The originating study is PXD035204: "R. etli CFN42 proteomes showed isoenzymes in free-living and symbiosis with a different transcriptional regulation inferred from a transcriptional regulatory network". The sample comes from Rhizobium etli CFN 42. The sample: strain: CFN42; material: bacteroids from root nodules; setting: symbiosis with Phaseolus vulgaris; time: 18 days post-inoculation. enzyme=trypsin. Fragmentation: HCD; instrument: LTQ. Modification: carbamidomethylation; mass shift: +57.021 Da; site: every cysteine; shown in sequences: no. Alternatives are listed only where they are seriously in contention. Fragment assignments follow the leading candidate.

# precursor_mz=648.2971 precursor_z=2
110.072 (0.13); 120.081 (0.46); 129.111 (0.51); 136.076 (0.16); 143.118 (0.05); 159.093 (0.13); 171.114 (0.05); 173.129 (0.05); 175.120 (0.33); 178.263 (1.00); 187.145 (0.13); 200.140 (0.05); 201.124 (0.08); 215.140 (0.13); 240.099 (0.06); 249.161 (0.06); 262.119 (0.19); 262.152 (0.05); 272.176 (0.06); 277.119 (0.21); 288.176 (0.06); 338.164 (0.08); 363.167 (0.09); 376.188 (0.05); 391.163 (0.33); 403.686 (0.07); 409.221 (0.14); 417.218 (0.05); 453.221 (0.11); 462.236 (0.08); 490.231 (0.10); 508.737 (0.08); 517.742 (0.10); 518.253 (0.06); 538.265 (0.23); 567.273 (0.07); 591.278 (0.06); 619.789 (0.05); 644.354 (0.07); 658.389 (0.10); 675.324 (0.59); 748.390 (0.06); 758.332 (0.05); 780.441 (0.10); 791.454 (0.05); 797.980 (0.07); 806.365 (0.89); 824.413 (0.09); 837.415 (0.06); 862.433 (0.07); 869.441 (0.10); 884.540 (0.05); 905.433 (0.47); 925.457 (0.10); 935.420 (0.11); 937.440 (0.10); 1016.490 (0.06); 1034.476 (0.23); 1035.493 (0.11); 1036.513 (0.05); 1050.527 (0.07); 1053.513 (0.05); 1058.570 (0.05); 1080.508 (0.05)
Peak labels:
| m/z | ion |
|---|---|
| 806.365 | y6 |
| 675.324 | y5 |
| 905.433 | y7 |
| 120.081 | Imm-F |
| 391.163 | b4 |
| 175.120 | y1 |
| 538.265 | y4 |
| 1034.476 | y8 |
| 277.119 | int FE |
| 262.119 | b3 |
| 409.221 | y3 |
| 110.072 | Imm-H |
| 453.221 | y7^2+ |
| 490.231 | b5 |
| 517.742 | y8^2+ |
| 363.167 | a4 |
| 338.164 | y5^2+ |
| 508.737 | y8-H2O^2+ |
| 462.236 | a5 |
| 403.686 | y6^2+ |
| 591.278 | y9^2+ |
| 376.188 | int FEV |
| 619.789 | y10^2+ |
| 758.332 | b7 |
| 262.152 | y2 |
Proposed sequence: GGFEVMHEFSR
Assignment confidence: 0.99
Error: +2.5 ppm | Matched intensity: 54% | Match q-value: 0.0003 | From protein: Probable aldehyde dehydrogenase protein (RHE_PF00196, Q2JZ99) | Location: 473-483 | Neutral mass: 1294.580 Da | Residues the ladder does not order: none